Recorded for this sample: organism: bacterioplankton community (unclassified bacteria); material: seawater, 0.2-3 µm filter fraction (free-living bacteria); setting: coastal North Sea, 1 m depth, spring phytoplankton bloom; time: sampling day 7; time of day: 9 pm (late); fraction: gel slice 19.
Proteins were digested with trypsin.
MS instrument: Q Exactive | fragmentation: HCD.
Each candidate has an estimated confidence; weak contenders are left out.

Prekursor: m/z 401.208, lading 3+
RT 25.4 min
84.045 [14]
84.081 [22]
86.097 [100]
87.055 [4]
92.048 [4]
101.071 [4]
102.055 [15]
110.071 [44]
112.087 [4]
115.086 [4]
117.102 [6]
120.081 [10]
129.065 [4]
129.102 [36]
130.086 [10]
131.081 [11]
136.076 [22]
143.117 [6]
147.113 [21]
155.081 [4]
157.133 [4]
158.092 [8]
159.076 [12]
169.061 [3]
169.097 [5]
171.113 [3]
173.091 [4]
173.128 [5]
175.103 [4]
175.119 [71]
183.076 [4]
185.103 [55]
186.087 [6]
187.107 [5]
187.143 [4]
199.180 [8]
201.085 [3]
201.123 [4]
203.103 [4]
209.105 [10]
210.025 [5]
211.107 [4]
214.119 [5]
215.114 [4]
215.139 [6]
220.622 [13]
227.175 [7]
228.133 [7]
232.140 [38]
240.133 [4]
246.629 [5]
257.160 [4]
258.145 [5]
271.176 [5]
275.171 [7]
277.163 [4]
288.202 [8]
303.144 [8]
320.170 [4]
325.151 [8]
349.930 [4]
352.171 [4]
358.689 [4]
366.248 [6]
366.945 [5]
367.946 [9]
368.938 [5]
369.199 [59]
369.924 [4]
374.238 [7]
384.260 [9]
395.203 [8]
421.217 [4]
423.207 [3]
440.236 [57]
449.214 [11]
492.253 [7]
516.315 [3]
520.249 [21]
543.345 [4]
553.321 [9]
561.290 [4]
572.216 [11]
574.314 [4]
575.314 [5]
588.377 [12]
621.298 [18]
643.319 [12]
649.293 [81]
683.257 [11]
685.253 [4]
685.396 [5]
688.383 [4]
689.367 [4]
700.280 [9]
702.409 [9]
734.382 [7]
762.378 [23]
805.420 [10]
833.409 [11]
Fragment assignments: immonium E-H2O = 84.045 | immonium L/I = 86.097 | immonium E = 102.055 | immonium H = 110.071 | immonium R-NH3 = 112.087 | immonium Y = 136.076 | y1-NH3 = 158.092 | int(EA-CO) = 173.091 | y1 = 175.119 | int(EA-H2O) = 183.076 | y3^2 = 185.103 | int(EA) = 201.085 | int(AH) = 209.105 | y2-NH3 = 215.114 | y4^2 = 220.622 | y2 = 232.140 | y5^2 = 277.163 | b2-NH3 = 303.144 | b2 = 320.170 | b5^2 = 325.151 | y3-NH3 = 352.171 | y3 = 369.199 | precursor-H2O^3 = 395.203 | a3 = 421.217 | y4-NH3 = 423.207 | y4 = 440.236 | b3 = 449.214 | a4 = 492.253 | b4 = 520.249 | y5 = 553.321 | a5 = 621.298 | b5 = 649.293 | a6 = 734.382 | b6 = 762.378 | a7 = 805.420 | b7 = 833.409
Leading candidate: YREAELAHGR 0.99
Monoisotopic mass: 1200.6000 Da; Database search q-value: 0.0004; Neutral mass: 1200.602 Da